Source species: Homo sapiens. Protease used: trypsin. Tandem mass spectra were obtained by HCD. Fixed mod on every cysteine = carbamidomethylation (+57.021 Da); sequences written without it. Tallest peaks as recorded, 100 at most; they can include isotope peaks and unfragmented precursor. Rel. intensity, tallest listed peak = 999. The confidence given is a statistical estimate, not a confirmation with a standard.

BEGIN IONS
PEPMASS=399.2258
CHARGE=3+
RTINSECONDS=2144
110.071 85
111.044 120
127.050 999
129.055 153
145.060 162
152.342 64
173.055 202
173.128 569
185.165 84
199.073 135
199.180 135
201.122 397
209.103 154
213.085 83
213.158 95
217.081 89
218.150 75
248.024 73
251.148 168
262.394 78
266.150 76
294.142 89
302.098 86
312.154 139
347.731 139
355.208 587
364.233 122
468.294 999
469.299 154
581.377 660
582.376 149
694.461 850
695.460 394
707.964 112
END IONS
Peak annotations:
m/z 218.150: y2+
m/z 355.208: y3+
m/z 468.294: y4+
m/z 581.377: y5+
m/z 694.461: y6+
m/z 347.731: y6++
m/z 173.055: b2+
m/z 302.098: b3+
m/z 201.122: y2-NH3+
m/z 145.060: a2+
m/z 185.165: internal-VL-CO
m/z 209.103: internal-HA
m/z 213.158: internal-VL
m/z 251.148: internal-LH
m/z 364.233: internal-ILH
m/z 110.071: imm H
m/z 469.299: y4+ iso1
m/z 582.376: y5+ iso1
m/z 695.460: y6+ iso1
Peptide matches:
* GDQ[+0.9840]TVLILHAK (confidence 99%)
Chemical formula: C53H90N14O17
Backbone bonds with an ion: 7 of 10
Taxon: Homo sapiens